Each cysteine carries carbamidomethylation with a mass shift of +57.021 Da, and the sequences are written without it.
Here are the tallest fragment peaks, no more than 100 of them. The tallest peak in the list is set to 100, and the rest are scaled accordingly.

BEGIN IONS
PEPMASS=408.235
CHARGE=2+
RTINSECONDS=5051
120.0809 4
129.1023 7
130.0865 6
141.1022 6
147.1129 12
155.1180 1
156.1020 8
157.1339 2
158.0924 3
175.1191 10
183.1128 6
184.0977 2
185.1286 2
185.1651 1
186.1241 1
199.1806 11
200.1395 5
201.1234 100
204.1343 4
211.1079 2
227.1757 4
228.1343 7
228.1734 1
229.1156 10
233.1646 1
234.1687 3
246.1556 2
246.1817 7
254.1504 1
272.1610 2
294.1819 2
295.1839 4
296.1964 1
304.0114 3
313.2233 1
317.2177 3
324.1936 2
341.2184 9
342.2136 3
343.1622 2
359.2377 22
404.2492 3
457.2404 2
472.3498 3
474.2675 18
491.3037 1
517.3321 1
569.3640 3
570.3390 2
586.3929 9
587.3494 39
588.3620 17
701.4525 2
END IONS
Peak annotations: y1+ 175.1191, y2+ 246.1556, y3+ 359.2377, y4+ 474.2675, y5+ 587.3494, y5++ 294.1819, b2+ 229.1156, y1-NH3+ 158.0924, y3-NH3+ 342.2136, y4-NH3+ 457.2404, b2-H2O+ 211.1079, b3-H2O+ 324.1936, a2+ 201.1234, int. IA-CO 157.1339, int. IA 185.1286
Likeliest peptide: DILDIAR (0.99)
Mods: none; Monoisotopic mass: 814.4549 Da; Cleavages seen: 5 of 6; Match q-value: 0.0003; Protein match: Transcription antitermination protein NusB (nusB, A0AAI8MMK1); Residues: 24-30; Protein's organism: Helicobacter cinaedi
Probably co-isolated: LLALSLGK (2+), giving y1+ 147.1129, y2+ 204.1343, b2+ 227.1757, y3+ 317.2177, y4+ 404.2492, y5+ 517.3321, y7+ 701.4525

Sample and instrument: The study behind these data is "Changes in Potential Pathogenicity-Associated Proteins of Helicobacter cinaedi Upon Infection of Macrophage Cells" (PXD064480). The sample was taken from Helicobacter cinaedi CCUG 18818 = ATCC BAA-847. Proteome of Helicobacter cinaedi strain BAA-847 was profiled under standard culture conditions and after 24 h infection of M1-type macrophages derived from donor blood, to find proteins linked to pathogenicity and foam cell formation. Sample conditions: strain: ATCC BAA-847. Digestion enzyme: trypsin. Acquisition instrument: Q Exactive HF.